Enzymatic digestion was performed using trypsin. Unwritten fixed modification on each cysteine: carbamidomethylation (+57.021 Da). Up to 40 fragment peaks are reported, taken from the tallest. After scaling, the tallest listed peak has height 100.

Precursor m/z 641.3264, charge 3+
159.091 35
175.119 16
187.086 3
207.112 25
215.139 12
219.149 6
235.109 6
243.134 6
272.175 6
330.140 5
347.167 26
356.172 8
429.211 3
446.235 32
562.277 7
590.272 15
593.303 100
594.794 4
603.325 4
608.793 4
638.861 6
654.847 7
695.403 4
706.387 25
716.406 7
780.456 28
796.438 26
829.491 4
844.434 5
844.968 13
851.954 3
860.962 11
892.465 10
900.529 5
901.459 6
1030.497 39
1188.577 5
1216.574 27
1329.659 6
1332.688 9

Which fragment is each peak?
175.119 -> y1, 347.167 -> y3, 446.235 -> y4, 593.303 -> y5, 706.387 -> y6, 892.465 -> y7, 1332.688 -> y11, 844.434 -> y14 2+, 235.109 -> b2, 590.272 -> b5, 901.459 -> b8, 1030.497 -> b9, 1216.574 -> b10, 608.793 -> b10 2+, 1329.659 -> b11, 330.140 -> y3-NH3, 429.211 -> y4-NH3, 207.112 -> a2, 562.277 -> a5, 1188.577 -> a10, 215.139 -> int(TL), 243.134 -> int(LE), 356.172 -> int(AFH), 159.091 -> Imm-W

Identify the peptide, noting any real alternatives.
{"SFAFHPTLEWIFVGDR": "99%"}